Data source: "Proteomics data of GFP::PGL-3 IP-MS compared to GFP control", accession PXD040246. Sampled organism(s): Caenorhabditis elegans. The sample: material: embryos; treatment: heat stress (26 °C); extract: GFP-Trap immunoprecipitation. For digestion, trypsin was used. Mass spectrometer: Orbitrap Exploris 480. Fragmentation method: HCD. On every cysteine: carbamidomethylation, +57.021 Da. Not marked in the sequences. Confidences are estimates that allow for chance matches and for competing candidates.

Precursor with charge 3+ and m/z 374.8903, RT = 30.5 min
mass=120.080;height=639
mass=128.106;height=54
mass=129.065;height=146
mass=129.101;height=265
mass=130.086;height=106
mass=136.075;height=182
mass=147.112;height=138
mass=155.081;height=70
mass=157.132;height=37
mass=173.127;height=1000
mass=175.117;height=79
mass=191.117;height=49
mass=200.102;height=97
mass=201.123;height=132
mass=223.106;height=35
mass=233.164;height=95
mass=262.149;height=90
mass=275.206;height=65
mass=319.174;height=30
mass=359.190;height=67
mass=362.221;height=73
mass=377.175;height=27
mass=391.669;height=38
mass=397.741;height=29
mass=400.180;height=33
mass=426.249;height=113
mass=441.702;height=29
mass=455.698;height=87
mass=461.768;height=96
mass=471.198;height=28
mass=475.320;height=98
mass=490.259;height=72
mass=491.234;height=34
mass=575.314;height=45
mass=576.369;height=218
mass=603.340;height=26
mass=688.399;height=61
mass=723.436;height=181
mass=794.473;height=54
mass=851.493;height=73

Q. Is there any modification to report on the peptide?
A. None to report.

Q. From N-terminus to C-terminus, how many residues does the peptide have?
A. Its length is 11 residues.

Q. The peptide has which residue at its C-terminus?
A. That is lysine (K).

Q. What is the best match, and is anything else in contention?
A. SIAGAFTSIKK - very strong

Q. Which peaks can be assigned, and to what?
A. y1 (147.112); y2 (275.206); y4 (475.320); y5 (576.369); y6 (723.436); y6(2+) (362.221); y7 (794.473); y7(2+) (397.741); y8 (851.493); y8(2+) (426.249); y9(2+) (461.768); b2 (201.123); y1-H2O (129.101); y1-NH3 (130.086); a2 (173.127); int. AG (129.065); int. AGA (200.102); imm. F (120.080)

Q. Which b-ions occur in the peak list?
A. b2.

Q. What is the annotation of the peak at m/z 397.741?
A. mz=397.741; ion=y7(2+); description=the last 7 residues (AFTSIKK), charge 2+

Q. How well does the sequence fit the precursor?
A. Taking 374.8888 as the calculated m/z, the error equals +4.1 ppm.